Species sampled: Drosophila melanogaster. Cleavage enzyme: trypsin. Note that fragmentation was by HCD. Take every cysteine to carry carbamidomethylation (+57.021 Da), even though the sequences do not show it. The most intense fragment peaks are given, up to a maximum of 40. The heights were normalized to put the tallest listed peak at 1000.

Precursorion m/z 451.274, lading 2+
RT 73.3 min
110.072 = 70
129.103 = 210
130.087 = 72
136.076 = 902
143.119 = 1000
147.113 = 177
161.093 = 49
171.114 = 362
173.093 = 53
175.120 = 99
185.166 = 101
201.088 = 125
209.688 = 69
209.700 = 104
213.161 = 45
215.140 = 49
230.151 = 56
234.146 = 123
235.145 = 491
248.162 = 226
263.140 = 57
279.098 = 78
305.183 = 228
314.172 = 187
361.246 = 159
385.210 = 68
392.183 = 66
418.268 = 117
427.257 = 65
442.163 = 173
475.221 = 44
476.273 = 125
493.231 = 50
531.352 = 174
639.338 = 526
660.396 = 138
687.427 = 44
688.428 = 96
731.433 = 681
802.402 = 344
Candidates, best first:
1. AVAELIASK - almost certain
Chemical formula: C40H72N10O13
Calculated monoisotopic mass: 900.5280 Da
Cleavages seen: 7 of 8
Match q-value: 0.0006
Source protein: Delta(3,5)-Delta(2,4)-dienoyl-CoA isomerase, mitochondrial (Dmel\CG9577, Q9W5W8)
Protein's organism: Drosophila melanogaster
Observed mass: 900.533 Da
Fragment assignments:
110.072 = 70 = none
129.103 = 210 = y1-H2O
130.087 = 72 = y1-NH3
136.076 = 902 = none
143.119 = 1000 = a2
147.113 = 177 = y1
161.093 = 49 = none
171.114 = 362 = b2
173.093 = 53 = none
175.120 = 99 = none
185.166 = 101 = none
201.088 = 125 = none
209.688 = 69 = none
209.700 = 104 = none
213.161 = 45 = none
215.140 = 49 = none
230.151 = 56 = none
234.146 = 123 = y2
235.145 = 491 = none
248.162 = 226 = none
263.140 = 57 = none
279.098 = 78 = none
305.183 = 228 = y3
314.172 = 187 = internal AEL
361.246 = 159 = none
385.210 = 68 = none
392.183 = 66 = none
418.268 = 117 = y4
427.257 = 65 = internal AELI
442.163 = 173 = none
475.221 = 44 = none
476.273 = 125 = none
493.231 = 50 = none
531.352 = 174 = y5
639.338 = 526 = none
660.396 = 138 = y6
687.427 = 44 = none
688.428 = 96 = none
731.433 = 681 = y7
802.402 = 344 = none